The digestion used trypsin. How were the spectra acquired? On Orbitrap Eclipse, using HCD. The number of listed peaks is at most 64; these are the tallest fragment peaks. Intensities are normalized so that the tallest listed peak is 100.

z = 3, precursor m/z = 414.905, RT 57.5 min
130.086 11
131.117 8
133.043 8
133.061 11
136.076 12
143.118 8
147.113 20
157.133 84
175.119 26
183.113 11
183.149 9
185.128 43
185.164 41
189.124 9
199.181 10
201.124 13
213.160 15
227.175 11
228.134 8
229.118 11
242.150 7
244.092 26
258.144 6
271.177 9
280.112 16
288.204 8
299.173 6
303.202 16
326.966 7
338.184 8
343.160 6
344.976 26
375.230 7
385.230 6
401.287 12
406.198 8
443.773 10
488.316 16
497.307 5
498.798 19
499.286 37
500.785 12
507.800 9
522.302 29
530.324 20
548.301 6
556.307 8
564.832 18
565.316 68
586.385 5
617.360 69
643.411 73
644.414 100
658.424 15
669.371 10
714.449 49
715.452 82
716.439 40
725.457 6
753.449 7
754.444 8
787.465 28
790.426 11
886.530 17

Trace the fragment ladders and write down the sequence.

The precursor appears at m/z 414.905 with charge 3+; its neutral mass is 1241.693 Da.

Starting from water plus a proton (19.018), the y series reads from the C-terminus:
y1 175.119: +156.101 = R
y2 288.204: +113.085 = L/I
y3 401.287: +113.083 = L/I
y4 530.324: +129.037 = E
y5 658.424: +128.100 = K
y6 787.465: +129.041 = E
y7 886.530: +99.065 = V
Gap from the last y ion to MH+: 356.17 = a gap, left open

Together the steps give {356.17}VEKELLR, with each open stretch written as its mass. Read L as L or I.

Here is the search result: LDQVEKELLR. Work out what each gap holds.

356.17 Da is LDQ, whose residues add up to 356.170.
The whole peptide comes to 1241.698 Da, against 1241.693 measured.

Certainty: 99%
Fragment matches: 175.119: y1, 201.124: a2, 229.118: b2, 271.177: y2-NH3, 288.204: y2, 343.160: int. DQV, 385.230: y6-H2O++, 401.287: y3, 443.773: y7++, 498.798: y8-H2O++, 499.286: y8-NH3++, 507.800: y8++, 530.324: y4, 556.307: y9-H2O++, 565.316: y9++, 658.424: y5, 787.465: y6, 886.530: y7